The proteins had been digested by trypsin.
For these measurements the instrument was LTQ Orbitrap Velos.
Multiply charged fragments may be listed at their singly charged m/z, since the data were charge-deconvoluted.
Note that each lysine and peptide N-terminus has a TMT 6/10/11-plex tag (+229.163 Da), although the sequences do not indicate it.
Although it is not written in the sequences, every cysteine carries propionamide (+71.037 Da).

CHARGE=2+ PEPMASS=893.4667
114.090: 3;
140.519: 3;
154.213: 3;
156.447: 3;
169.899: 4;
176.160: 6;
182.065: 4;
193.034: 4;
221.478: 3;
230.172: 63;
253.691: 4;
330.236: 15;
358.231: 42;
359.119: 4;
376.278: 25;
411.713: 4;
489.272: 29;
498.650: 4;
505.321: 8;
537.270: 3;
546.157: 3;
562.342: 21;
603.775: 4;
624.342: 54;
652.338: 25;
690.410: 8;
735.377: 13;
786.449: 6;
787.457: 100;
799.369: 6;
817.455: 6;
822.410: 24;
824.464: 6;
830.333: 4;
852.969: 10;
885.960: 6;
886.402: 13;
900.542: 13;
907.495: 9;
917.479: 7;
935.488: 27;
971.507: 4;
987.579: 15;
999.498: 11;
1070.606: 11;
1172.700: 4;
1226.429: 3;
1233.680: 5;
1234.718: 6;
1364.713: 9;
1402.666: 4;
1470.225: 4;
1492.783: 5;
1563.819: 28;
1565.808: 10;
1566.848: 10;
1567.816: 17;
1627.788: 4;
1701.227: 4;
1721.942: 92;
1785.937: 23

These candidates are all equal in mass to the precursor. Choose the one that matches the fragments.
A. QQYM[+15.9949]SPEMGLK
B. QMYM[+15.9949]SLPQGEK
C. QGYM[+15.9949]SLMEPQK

QMYM[+15.9949]SLPQGEK, listed as B.

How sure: near certain
Explained peaks: 787.457 [y5], 230.172 [tag ion], 624.342 [a3], 358.231 [b1], 489.272 [b2], 935.488 [b6-CH4SO], 376.278 [y1], 652.338 [b3], 822.410 [b5-CH4SO], 1785.937 [p], 562.342 [y3], 987.579 [y7], 330.236 [a1], 900.542 [y6], 735.377 [b4-CH4SO], 886.402 [b5], 999.498 [b6], 1070.606 [y8-CH4SO], 1364.713 [y10-CH4SO], 690.410 [y4], 505.321 [y2], 799.369 [b4], 1233.680 [y9-CH4SO]